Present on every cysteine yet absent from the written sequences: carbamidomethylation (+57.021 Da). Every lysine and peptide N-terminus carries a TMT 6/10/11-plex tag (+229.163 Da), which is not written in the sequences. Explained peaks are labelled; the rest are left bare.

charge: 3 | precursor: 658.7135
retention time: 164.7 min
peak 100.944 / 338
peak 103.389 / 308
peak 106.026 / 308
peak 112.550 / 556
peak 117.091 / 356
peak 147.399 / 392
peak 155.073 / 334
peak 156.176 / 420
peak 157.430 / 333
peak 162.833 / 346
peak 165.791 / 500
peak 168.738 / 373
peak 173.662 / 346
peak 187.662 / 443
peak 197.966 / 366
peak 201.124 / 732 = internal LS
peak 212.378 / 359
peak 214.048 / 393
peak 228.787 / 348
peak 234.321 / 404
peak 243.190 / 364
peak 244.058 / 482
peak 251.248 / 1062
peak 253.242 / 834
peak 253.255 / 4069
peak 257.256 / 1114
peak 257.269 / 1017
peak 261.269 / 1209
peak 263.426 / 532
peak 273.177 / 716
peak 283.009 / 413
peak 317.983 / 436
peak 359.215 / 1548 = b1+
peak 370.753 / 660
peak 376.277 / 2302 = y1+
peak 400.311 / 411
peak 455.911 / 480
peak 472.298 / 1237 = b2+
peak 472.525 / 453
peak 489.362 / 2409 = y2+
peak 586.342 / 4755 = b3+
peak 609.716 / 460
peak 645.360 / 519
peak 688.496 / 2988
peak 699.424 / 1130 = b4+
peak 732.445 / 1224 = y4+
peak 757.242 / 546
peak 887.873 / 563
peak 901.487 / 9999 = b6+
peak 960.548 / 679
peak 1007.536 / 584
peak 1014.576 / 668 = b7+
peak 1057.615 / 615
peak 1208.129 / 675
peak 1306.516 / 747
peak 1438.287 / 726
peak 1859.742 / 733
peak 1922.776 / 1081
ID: ELNLSDIVENEIK (90%)
Chemical formula: C81[13C]8H150N18[15N]2O29 | Calculated mass: 1973.1087 Da | Precursor mass error: +5.1 ppm | Backbone bonds with an ion: 9 of 12 | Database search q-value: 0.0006 | Protein: Dynein heavy chain 1, cytosolic (MGAL_10B028898, A0A8B6BRE7) | Taxon: Mytilus galloprovincialis | Measured neutral mass: 1973.119 Da | Order taken from the database: S5-D6, V8-E9, N10-E11

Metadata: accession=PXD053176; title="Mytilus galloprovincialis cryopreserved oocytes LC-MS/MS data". This one is from Mytilus galloprovincialis. Sample details: material: oocytes; multiplexed conditions: seawater control, DMSO 1.5 M, ethylene glycol 1.5 M, each cryoprotectant with flash freezing or monitored slow freezing; fraction: 3. Digest: trypsin. The data come from LTQ Orbitrap Elite.